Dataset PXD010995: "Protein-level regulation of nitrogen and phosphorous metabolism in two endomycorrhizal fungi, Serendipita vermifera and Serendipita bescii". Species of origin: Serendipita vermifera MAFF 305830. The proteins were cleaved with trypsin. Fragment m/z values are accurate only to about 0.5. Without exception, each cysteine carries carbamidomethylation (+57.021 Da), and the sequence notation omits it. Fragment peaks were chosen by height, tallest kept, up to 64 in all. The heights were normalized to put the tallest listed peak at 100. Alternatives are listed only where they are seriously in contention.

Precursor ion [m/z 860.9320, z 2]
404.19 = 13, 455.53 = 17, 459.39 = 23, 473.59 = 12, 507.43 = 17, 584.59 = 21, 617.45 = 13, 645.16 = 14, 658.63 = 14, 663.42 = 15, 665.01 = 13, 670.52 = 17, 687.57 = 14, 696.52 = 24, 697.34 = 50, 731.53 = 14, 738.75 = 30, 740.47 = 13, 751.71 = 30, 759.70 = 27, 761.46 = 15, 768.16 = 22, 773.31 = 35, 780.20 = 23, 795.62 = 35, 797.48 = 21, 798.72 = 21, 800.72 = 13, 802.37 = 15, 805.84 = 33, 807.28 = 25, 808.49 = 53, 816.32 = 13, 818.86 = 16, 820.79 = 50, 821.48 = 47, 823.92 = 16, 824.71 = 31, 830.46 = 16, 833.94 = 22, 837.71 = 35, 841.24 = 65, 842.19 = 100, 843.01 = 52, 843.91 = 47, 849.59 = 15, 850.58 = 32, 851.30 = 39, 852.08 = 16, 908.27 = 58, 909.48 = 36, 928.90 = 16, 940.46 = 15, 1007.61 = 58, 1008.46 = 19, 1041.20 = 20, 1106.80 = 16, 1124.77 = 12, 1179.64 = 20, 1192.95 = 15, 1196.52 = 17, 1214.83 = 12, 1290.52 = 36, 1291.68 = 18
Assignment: ATGNSPSVVSGTGVSTSGR (90%)
PTMs: none; Calculated mass: 1719.8388 Da; Share of listed intensity explained: 22%; Backbone bonds with an ion: 7 of 18; Source protein: Disintegrin and metalloproteinase domain-containing protein B (M408DRAFT_303040, A0A0C2X7I9); Organism: Serendipita vermifera; Neutral mass: 1719.849 Da
Fragment assignments: 507.43 y5 | 663.42 y7 | 697.34 b8-NH3 | 821.48 y9 | 908.27 y10 | 940.46 b11-NH3 | 1007.61 y11 | 1008.46 y11 iso1 | 1106.80 y12 | 1196.52 b14-H2O | 1290.52 y14 | 1291.68 y14 iso1